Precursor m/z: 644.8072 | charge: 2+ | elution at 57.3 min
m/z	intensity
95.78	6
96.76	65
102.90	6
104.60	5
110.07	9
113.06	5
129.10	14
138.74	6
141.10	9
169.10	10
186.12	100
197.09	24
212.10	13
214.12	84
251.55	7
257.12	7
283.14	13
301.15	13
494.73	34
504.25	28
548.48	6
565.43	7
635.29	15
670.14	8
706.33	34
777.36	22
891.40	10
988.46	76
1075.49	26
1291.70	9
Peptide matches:
1. NVSPNAAMSQNR (confidence 99%)
Chemical formula: C50H85N19O19S
Calculated mass: 1287.5990 Da
Precursor error: +0.7 ppm
Explained intensity: 74%
Backbone bonds with an ion: 7 of 11
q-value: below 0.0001
Measured neutral mass: 1287.600 Da
Residues the ladder does not order: N1-V2, S9-R12
Annotation: 186.12 -> a2, 214.12 -> b2, 988.46 -> y9, 706.33 -> y6, 494.73 -> y9++, 504.25 -> y4, 1075.49 -> y10, 197.09 -> b2-NH3, 777.36 -> y7, 635.29 -> y5, 301.15 -> b3, 212.10 -> PN internal, 283.14 -> b3-H2O, 891.40 -> y8, 257.12 -> NAA internal

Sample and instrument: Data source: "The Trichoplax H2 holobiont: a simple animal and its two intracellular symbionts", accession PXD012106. Sample origin: Trichoplax sp. H2. The sample: material: whole animals. Digestion was done with trypsin. Note that the data were acquired on Q Exactive with HCD fragmentation.